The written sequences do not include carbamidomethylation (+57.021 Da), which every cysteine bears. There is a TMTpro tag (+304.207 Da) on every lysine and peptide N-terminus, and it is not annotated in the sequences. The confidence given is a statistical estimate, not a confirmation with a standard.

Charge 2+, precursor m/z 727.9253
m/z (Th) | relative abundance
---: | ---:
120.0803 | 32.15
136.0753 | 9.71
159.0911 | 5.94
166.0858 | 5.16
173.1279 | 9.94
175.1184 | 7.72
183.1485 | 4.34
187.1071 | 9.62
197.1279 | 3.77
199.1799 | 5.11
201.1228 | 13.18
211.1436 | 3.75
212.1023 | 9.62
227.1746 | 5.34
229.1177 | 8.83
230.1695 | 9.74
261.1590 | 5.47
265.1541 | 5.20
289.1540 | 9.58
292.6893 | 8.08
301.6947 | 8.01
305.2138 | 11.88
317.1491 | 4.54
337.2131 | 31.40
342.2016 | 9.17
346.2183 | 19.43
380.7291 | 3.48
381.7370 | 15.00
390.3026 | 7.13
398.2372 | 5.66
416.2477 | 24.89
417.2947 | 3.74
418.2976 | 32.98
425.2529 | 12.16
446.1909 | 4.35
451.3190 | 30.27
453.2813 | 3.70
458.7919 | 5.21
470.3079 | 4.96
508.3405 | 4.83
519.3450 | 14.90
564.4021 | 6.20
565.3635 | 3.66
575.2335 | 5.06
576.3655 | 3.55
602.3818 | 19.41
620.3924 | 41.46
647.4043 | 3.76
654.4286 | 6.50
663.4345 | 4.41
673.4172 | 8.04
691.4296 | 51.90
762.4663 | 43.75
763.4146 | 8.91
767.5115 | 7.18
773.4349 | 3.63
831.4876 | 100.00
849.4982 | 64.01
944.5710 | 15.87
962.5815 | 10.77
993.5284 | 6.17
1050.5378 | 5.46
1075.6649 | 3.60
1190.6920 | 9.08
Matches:
* LTTAASLLDVF (99%)
Modified residues: only the fixed ones | Share of listed intensity explained: 62% | Bond coverage: 10 of 10 | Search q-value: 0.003
Marked peaks:
- 831.4876: b(6)-H2O
- 849.4982: b(6)
- 691.4296: b(4)
- 762.4663: b(5)
- 620.3924: b(3)
- 418.2976: b(1)
- 120.0803: F immonium
- 602.3818: b(3)-H2O
- 944.5710: b(7)-H2O
- 519.3450: b(2)
- 201.1228: int. SL
- 305.2138: intact tag
- 962.5815: b(7)
- 173.1279: int. SL-CO
- 342.2016: int. LLD
- 1190.6920: b(9)
- 229.1177: int. LD
- 673.4172: b(4)-H2O
- 390.3026: a(1)
- 227.1746: int. LL
- 265.1541: y(2)
- 166.0858: y(1)
- 199.1799: int. LL-CO
- 663.4345: a(4)
- 1075.6649: b(8)

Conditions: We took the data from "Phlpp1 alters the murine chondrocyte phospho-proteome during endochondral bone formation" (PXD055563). Material from Mus musculus was analysed. Experimental condition: material: chondrocytes; extract: total protein (unenriched); fraction: 03. The peptides result from digestion with trypsin. The experiment used Orbitrap Fusion Lumos as its mass spectrometer.